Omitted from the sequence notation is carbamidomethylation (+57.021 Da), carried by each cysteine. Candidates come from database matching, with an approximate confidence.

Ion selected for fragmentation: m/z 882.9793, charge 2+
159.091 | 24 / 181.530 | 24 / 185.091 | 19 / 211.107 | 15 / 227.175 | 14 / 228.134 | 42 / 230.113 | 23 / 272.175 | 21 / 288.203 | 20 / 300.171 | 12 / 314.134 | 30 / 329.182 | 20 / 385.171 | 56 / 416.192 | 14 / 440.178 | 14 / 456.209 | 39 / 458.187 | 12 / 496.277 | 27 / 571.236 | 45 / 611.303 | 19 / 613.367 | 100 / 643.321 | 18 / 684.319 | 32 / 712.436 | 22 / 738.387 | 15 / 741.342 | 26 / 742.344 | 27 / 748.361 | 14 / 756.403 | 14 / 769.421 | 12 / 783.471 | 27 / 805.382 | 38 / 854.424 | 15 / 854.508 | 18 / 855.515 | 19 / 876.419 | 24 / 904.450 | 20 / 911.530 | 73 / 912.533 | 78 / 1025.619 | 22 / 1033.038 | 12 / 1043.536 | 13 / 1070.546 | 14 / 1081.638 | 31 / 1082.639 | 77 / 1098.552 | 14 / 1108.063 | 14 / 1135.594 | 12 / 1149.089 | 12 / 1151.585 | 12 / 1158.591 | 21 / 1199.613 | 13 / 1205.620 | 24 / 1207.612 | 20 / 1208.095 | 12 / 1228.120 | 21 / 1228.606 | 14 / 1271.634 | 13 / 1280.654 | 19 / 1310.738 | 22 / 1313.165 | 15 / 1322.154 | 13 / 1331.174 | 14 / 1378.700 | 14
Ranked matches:
- (+42.01)-AAEAADLGLGAAVPVELR (99%)
PTMs: acetylation on the N-terminus
Molecular formula: C77H129N21O26
Calculated mass: 1763.9418 Da
Mass error: +1.3 ppm
Bonds covered: 13 of 17
Neutral mass: 1763.944 Da
Residues whose order the peaks leave open: A1-A2, P14-E16, L17-R18
Fragment assignments: {"185.091": "b2", "228.134": "int. GLG", "288.203": "y2", "314.134": "b3", "385.171": "b4", "456.209": "b5", "571.236": "b6", "613.367": "y5", "684.319": "b7", "712.436": "y6", "741.342": "b8", "783.471": "y7", "854.424": "b9", "854.508": "y8", "855.515": "y8 iso1", "911.530": "y9", "912.533": "y9 iso1", "1081.638": "y11"}

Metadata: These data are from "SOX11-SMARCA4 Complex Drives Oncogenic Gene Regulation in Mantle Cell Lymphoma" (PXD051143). The sample was prepared from Homo sapiens. Experimental condition: strain: JVM2; material: nuclear protein extract; genotype: BioID2 only (control); treatment: doxycycline 0.1 ug/mL and biotin 50 uM; time: 24 h; extract: streptavidin pull-down of biotinylated proteins. Proteolysis: trypsin. Fragmentation by HCD; spectra measured on Orbitrap Fusion Lumos.